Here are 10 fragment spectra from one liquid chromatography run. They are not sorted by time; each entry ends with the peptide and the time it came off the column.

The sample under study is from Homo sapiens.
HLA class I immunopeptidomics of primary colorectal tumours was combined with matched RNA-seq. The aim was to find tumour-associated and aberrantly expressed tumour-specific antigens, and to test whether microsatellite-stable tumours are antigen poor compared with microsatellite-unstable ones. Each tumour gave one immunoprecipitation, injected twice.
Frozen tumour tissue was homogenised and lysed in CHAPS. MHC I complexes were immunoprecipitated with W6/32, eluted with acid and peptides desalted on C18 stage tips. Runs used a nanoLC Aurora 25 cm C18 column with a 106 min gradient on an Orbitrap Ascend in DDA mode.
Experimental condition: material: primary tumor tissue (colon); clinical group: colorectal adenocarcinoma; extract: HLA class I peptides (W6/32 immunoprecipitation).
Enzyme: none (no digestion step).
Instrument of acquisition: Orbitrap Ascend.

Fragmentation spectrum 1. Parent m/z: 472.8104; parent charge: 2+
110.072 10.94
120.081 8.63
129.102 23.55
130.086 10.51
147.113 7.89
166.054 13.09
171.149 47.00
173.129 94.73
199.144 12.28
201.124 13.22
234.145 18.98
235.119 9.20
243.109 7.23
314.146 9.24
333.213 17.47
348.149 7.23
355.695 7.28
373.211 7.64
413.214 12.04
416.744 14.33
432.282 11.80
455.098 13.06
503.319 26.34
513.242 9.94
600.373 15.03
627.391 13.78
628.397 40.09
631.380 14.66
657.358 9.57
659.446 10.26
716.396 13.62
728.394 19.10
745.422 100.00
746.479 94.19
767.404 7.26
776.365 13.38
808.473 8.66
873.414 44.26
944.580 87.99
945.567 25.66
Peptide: VVSSVVKVK - near certain, 99%
Annotation:
129.102	y1-H2O
130.086	y1-NH3
147.113	y1
171.149	a2
199.144	b2
373.211	b4
659.446	y6
746.479	y7
Apparently also in the isolation window: SLNQAVVSK (2+, m/z 473.27): b2 201.124, y2 234.145, y3 333.213, y4 432.282, y5 503.319, y6 631.380, y7 745.422
RT (min): 28.0

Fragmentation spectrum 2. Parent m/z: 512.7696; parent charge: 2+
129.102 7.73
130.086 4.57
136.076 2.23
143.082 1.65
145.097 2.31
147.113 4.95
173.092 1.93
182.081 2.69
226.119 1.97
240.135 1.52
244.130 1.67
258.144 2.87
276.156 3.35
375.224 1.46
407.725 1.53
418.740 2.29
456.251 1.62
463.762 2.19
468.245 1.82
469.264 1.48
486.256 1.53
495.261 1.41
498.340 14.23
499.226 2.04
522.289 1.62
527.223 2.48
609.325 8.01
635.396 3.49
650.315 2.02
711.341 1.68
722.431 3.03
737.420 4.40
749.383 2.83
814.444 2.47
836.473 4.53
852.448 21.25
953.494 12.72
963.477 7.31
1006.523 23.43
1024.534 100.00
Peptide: ATDKSFVEK - near certain, 99%
Annotation:
129.102	y1-H2O
130.086	y1-NH3
145.097	a2
147.113	y1
173.092	b2
258.144	y2-H2O
276.156	y2
375.224	y3
468.245	y8-H2O++
522.289	y4
609.325	y5
650.315	b6
737.420	y6
749.383	b7
852.448	y7
953.494	y8
1024.534	parent
Apparently also in the isolation window: STNSHPILR (2+, m/z 512.78): y4 498.340, b5 527.223, y5 635.396, y6 722.431, y7 836.473
RT (min): 20.7

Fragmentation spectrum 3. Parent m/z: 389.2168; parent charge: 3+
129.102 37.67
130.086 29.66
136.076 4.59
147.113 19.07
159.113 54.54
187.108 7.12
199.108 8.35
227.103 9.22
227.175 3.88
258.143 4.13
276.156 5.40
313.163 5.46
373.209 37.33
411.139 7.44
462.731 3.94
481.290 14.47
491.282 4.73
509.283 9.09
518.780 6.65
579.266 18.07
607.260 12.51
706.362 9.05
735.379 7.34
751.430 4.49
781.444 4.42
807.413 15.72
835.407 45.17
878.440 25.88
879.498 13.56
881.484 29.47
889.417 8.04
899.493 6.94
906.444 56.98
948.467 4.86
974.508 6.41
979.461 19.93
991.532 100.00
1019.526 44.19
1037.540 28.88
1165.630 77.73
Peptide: RTYEREALK - near certain, 99%
Annotation:
129.102	y1-H2O
130.086	y1-NH3
136.076	immonium Y
147.113	y1
706.362	b5
807.413	a6
835.407	b6
889.417	b7-NH3
906.444	b7
991.532	a8
1019.526	b8
1165.630	parent
RT (min): 17.2

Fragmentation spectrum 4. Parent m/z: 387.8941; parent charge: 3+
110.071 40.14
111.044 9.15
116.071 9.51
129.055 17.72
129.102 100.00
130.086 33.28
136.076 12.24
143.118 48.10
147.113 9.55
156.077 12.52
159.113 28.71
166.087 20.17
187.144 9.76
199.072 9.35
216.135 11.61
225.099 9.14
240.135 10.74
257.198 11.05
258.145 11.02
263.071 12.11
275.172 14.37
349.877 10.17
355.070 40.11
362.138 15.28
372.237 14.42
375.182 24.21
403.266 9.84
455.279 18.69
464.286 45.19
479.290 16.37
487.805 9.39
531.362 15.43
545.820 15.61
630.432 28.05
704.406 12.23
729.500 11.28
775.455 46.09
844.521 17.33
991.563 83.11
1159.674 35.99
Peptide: AVM[Oxidation]DVVKKQK - near certain, 99%
Annotation:
129.102	y1-H2O
130.086	y1-NH3
143.118	a2
147.113	y1
258.145	y2-NH3
275.172	y2
362.138	internal VM[Oxidation]D
403.266	y3
531.362	y4
545.820	y9++
630.432	y5
729.500	y6
844.521	y7
991.563	y8
RT (min): 13.5

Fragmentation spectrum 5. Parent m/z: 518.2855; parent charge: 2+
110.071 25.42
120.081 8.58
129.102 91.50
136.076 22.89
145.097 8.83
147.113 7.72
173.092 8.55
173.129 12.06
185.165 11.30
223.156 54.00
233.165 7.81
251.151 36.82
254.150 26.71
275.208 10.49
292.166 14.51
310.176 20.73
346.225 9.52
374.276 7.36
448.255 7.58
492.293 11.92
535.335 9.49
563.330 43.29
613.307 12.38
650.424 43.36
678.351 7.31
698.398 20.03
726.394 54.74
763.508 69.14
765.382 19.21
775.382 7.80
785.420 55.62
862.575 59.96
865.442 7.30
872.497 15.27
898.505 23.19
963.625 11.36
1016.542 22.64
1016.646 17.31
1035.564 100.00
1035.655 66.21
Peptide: HILGAAYKY - near certain, 99%
Annotation:
110.071	immonium H
136.076	immonium Y
223.156	a2
251.151	b2
292.166	y2-H2O
310.176	y2
346.225	b3-H2O
492.293	b5
535.335	a6
563.330	b6
698.398	a7
726.394	b7
785.420	y7
898.505	y8
1035.564	parent
Apparently also in the isolation window: ATVLYIVKK (2+, m/z 517.83): y1 147.113, b2 173.092, y2 275.208, y3 374.276, y5 650.424, y6 763.508, y7 862.575, y8 963.625
RT (min): 51.2

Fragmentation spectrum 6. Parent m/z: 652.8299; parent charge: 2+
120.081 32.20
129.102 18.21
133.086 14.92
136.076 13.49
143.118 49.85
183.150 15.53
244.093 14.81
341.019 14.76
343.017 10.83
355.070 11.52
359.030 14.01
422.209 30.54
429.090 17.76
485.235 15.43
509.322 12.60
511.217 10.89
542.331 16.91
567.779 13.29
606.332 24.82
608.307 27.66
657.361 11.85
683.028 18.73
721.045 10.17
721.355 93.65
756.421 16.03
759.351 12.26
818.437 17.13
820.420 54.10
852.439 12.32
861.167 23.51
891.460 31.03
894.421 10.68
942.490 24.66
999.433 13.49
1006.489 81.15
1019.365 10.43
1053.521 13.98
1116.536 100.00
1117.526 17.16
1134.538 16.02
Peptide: AVQDAVDALM[Oxidation]QK - near certain, 99%
Annotation:
129.102	y1-H2O
143.118	a2
244.093	internal QD
422.209	y3
485.235	b5
542.331	y5-CH4SO
567.779	y10++
606.332	y5
608.307	y11-H2O++
657.361	y6-CH4SO
721.355	y6
756.421	y7-CH4SO
820.420	y7
891.460	y8
942.490	y9-CH4SO
1006.489	y9
1116.536	y10-H2O
1117.526	y10-NH3
1134.538	y10
RT (min): 59.3

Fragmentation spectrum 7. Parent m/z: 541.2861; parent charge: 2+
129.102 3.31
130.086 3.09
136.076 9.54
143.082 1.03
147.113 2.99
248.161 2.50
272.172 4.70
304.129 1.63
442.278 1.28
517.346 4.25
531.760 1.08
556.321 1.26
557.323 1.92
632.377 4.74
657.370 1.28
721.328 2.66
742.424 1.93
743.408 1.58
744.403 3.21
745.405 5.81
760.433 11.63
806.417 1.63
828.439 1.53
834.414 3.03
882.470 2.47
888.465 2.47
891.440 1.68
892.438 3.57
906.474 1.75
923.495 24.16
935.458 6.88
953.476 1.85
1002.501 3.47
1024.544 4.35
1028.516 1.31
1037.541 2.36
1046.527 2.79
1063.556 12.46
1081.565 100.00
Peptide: GTYQDRLTK - near certain, 99%
Annotation:
129.102	y1-H2O
130.086	y1-NH3
136.076	immonium Y
147.113	y1
248.161	y2
304.129	b3-H2O
517.346	y4
632.377	y5
721.328	b6
742.424	y6-H2O
743.408	y6-NH3
760.433	y6
806.417	a7
834.414	b7
906.474	y7-NH3
923.495	y7
935.458	b8
1024.544	y8
1081.565	parent
RT (min): 25.0

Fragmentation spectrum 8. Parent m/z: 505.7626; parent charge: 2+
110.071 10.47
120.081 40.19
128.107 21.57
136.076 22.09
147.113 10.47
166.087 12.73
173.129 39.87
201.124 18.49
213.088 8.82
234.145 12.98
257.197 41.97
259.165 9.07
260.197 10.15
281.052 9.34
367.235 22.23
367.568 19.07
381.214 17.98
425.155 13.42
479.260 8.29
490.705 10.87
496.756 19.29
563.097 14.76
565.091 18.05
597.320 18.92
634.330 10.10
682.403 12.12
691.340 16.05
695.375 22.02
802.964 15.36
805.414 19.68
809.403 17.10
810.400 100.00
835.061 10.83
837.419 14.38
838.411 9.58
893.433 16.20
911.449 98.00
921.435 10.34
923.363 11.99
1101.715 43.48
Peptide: VTDNSIFSK - near certain, 99%
Annotation:
120.081	immonium F
147.113	y1
173.129	a2
201.124	b2
234.145	y2
381.214	y3
496.756	parent-H2O++
695.375	y6
810.400	y7
893.433	y8-H2O
911.449	y8
RT (min): 47.8

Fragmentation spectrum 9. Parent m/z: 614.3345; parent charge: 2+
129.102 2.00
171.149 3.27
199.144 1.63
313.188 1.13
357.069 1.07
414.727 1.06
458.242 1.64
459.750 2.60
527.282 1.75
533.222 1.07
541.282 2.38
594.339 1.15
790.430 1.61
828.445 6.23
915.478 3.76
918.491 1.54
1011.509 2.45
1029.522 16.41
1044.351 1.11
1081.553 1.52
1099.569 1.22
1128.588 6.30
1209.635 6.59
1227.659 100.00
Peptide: VVNSPHRQYK - near certain, 99%
Annotation:
129.102	y1-H2O
171.149	a2
199.144	b2
313.188	b3
414.727	y6++
458.242	y7++
459.750	b8++
541.282	b9++
594.339	y4
790.430	b7
828.445	y6
915.478	y7
918.491	b8
1011.509	y8-H2O
1029.522	y8
1081.553	b9
1128.588	y9
1227.659	parent
RT (min): 10.9

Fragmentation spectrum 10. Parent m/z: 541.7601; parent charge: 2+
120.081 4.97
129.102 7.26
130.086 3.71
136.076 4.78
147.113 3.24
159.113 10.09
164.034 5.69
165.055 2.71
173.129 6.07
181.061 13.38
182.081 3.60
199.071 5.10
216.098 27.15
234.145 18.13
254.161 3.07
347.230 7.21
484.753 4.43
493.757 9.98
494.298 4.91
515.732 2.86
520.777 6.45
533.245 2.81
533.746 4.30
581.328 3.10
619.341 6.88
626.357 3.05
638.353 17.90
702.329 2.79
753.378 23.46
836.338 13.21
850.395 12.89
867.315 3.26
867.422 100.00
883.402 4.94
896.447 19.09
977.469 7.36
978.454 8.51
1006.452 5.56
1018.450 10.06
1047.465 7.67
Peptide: SQNDGSFISK - near certain, 99%
Annotation:
120.081	immonium F
129.102	y1-H2O
130.086	y1-NH3
147.113	y1
199.071	b2-NH3
216.098	b2
234.145	y2
347.230	y3
494.298	y4
533.245	parent-NH3++
581.328	y5
638.353	y6
753.378	y7
850.395	y8-NH3
867.422	y8
977.469	y9-H2O
978.454	y9-NH3
RT (min): 32.9